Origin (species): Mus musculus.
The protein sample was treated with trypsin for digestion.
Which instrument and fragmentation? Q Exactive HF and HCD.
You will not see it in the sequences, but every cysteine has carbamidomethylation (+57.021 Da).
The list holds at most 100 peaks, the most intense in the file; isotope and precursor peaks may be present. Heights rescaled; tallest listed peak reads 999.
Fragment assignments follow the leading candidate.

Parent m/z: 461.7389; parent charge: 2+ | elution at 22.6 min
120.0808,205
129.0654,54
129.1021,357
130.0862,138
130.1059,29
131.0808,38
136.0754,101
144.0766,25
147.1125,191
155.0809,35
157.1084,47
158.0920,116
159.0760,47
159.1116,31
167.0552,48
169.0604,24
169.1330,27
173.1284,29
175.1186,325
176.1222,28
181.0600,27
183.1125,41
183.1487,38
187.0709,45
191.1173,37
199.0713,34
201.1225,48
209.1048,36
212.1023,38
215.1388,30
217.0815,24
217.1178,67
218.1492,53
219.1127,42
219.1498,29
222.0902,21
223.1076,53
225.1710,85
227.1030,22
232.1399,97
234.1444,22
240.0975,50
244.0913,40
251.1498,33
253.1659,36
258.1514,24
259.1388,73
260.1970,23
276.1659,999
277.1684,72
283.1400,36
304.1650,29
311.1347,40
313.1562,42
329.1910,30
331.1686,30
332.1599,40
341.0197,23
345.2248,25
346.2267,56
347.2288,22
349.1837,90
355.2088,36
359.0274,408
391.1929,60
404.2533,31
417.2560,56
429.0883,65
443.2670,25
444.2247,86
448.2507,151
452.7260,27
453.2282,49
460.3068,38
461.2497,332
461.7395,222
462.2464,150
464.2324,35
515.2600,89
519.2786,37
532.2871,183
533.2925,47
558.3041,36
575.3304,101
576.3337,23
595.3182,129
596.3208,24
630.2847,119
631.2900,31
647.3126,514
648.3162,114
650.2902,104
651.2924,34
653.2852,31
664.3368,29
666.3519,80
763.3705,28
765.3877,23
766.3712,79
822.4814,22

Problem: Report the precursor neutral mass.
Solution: Result 921.463 Da; calc: (m/z − 1.00728) × 2.

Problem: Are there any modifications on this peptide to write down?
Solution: No, nothing to report.

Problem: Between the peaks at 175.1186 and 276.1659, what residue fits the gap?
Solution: Here the gap is 101.0473, a match for threonine (T) with its residue mass of 101.0477.

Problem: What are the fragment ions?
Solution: y1 = 175.1186; y2 = 276.1659; y3 = 391.1929; y5 = 653.2852; y6 = 766.3712; b3 = 417.2560; b4 = 532.2871; b5 = 647.3126; y1-H2O = 157.1084; y1-NH3 = 158.0920; y2-NH3 = 259.1388; b2-NH3 = 253.1659; b4-NH3 = 515.2600; b5-NH3 = 630.2847; precursor-NH3++ = 453.2282; precursor++ = 461.7395; internal DT-H2O = 199.0713; internal DT = 217.0815; imm F = 120.0808; y1 M+1 = 176.1222; y2 M+1 = 277.1684; b4 M+1 = 533.2925; b5-NH3 M+1 = 631.2900; b5 M+1 = 648.3162

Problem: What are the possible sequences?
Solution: RLFDDTR
Conf.: very high
Next best: none found

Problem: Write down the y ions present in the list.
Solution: y1, y2, y3, y5 and y6.

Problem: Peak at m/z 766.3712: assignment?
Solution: The ion y6 accounts for m/z 766.3712: the last 6 residues (LFDDTR), charge 1+.

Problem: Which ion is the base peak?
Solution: Peak m/z 276.1659 -> y2: the last 2 residues (TR), charge 1+.